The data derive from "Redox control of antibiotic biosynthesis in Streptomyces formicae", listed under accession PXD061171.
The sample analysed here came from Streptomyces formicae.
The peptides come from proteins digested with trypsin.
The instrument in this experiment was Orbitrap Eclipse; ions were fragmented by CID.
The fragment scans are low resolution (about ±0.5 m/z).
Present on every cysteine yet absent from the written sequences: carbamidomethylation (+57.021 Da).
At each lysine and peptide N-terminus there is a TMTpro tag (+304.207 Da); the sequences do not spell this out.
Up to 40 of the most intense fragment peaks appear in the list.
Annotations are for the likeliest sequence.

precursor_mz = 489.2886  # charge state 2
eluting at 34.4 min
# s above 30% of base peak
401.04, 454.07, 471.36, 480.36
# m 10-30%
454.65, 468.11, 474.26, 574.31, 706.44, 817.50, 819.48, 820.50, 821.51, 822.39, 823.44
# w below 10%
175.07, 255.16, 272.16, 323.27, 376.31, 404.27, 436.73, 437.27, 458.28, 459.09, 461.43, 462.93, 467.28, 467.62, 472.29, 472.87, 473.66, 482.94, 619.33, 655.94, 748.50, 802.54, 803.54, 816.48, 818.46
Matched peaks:
ion	m/z
y1 +R	175.07
y2 +P	272.16
y6	574.31
b1 +V	404.27
b2 +G	461.43
b4 +TG	619.33
b5 +S	706.44
b6 +P	803.54
y2-NH3	255.16
a1	376.31
p-H2O++	480.36
Potential peptides:
- VGTGSPR (confidence 0.99)
Calculated monoisotopic mass: 976.5626 Da
Mass error: +0.0 ppm
Share of listed intensity explained: 23%
Bonds covered: 5 of 6
Order not shown by the fragments: T3-G4